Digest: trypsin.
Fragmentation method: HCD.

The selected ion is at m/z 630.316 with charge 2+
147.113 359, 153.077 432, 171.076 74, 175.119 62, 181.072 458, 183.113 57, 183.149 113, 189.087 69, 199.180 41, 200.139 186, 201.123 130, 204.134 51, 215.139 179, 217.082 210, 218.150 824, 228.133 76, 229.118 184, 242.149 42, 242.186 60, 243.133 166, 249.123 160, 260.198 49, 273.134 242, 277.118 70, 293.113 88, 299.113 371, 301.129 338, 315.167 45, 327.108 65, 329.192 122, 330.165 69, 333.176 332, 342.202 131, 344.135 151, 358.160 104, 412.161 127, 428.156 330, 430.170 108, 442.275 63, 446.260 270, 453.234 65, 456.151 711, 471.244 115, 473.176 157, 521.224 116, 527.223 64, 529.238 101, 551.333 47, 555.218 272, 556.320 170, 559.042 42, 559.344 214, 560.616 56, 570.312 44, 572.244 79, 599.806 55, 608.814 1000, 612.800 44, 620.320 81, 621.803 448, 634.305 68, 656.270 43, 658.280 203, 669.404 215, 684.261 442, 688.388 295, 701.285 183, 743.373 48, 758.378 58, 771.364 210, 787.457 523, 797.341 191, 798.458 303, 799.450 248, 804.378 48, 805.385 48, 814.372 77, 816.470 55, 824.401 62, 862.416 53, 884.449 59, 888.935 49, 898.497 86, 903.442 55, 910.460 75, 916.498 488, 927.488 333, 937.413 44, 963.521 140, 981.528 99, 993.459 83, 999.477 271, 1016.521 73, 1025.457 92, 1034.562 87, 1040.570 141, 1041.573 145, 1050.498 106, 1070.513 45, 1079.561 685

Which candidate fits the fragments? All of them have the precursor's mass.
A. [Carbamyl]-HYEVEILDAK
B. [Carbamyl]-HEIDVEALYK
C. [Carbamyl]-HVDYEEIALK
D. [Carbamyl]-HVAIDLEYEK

[Carbamyl]-HYEVEILDAK, listed as A. Matching b and y ions: 15 for A, 3 for B, 5 for C and 3 for D.

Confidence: 0.99
Ions assigned: y2 at 218.150, y9 at 1079.561, y7 at 787.457, y8 at 916.498, b1 at 181.072, prec-NH3++ at 621.803, a1 at 153.077, y1 at 147.113, y3 at 333.176, y6 at 688.388, y4 at 446.260, y5 at 559.344, y2-H2O at 200.139, b5 at 701.285, b3 at 473.176, b2 at 344.135, int VEI at 342.202, y2-NH3 at 201.123, int YEVE at 521.224, int EVEI at 471.244, int EVE at 358.160, b4 at 572.244, b6 at 814.372, y3-H2O at 315.167